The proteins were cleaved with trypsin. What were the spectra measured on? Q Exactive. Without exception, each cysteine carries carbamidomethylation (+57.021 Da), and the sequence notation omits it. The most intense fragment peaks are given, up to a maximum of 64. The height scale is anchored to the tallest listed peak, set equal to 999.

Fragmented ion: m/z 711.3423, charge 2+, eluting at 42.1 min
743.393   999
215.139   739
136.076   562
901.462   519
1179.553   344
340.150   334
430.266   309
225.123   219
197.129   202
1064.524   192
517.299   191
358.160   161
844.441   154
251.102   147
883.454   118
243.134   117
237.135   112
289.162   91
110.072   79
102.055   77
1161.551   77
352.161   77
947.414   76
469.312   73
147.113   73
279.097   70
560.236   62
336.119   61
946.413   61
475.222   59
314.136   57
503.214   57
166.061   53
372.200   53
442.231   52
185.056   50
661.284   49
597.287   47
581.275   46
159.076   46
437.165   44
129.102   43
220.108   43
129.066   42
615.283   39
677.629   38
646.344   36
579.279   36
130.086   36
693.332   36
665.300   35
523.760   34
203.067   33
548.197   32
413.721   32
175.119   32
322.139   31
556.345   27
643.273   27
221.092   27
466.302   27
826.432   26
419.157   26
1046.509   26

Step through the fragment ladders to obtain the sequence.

The neutral mass calculated from the precursor m/z 711.3423 and charge 2+ is 1420.670 Da.

y ladder (C-terminus first), start = water + proton (19.018):
y1 147.113: +128.095 = K
y? 430.266: +283.153 = an unassigned stretch
y? 517.299: +87.033 = S
y? 646.344: +129.045 = E
y? 743.393: +97.049 = P
y? 844.441: +101.048 = T
y? 901.462: +57.021 = G
y? 1064.524: +163.062 = Y
y? 1179.553: +115.029 = D
Difference between MH+ and the last y ion: 242.12 = possibly E + L/I, or K + N (order not shown)

b series, N-terminal end first, starting from the mass of a proton (1.007):
b2 243.134: +242.127 = possibly E + L/I, or K + N (order not shown)
b3 358.160: +115.026 = D

That gives [242.127]DYGTPES[283.153]K; these steps do not settle the rest.

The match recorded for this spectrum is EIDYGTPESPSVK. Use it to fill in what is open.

EI weighs 242.127, for the gap of 242.127.
PSV weighs 283.153, for the gap of 283.153.
Calculated mass 1420.672 Da; observed 1420.670 Da.

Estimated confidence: secure, 99%
Explained peaks:
- 102.055: a(1)
- 129.102: y(1)-18
- 130.086: y(1)-17
- 136.076: immonium Y
- 147.113: y(1)
- 159.076: int(GT)
- 215.139: a(2)
- 221.092: int(YG)
- 225.123: b(2)-18
- 243.134: b(2)
- 251.102: int(DY-28)
- 279.097: int(DY)
- 314.136: int(PES)
- 322.139: int(YGT)
- 336.119: int(DYG)
- 340.150: b(3)-18
- 358.160: b(3)
- 372.200: y(7)^2
- 413.721: y(8)-18^2
- 430.266: y(4)
- 437.165: int(DYGT)
- 442.231: y(9)-18^2
- 503.214: b(4)-18
- 517.299: y(5)
- 523.760: y(10)-18^2
- 560.236: b(5)-18
- 581.275: y(11)-18^2
- 597.287: int(PESPSV)
- 646.344: y(6)
- 661.284: b(6)-18
- 743.393: y(7)
- 826.432: y(8)-18
- 844.441: y(8)
- 883.454: y(9)-18
- 901.462: y(9)
- 1046.509: y(10)-18
- 1064.524: y(10)
- 1161.551: y(11)-18
- 1179.553: y(11)